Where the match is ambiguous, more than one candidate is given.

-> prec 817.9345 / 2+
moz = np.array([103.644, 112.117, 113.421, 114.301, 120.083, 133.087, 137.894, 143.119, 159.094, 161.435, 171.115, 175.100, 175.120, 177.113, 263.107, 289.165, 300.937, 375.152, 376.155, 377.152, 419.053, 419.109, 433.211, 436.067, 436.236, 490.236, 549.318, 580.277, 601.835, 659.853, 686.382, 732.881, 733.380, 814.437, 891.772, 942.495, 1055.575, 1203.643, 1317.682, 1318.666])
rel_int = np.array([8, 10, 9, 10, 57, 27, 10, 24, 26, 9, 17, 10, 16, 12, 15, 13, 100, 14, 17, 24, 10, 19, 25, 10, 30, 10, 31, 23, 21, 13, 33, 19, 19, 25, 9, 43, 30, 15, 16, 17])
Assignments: 175.120 y1 +R | 289.165 y2 +N | 436.236 y3 +F | 549.318 y4 +L | 686.382 y5 +H | 814.437 y6 +Q | 942.495 y7 +Q | 1055.575 y8 +I | 601.835 y9++ +F | 1317.682 y10 +D | 732.881 y11++ +F | 171.115 b2 +GL | 433.211 b4 +FD | 580.277 b5 +F | 143.119 a2 | 263.107 int(FD) | 120.083 Imm-F | 733.380 y11++ isotope
Peptide call: GLFDFIQQHLFNR
Confidence: 0.99
Matched intensity: 54%
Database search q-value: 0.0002
Precursor neutral mass: 1633.854 Da
Residues whose order the peaks leave open: G1-L2

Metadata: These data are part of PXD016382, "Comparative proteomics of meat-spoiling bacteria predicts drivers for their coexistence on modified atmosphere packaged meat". Proteins were proteolysed with trypsin. Note that the data were acquired on Q Exactive HF-X with HCD fragmentation.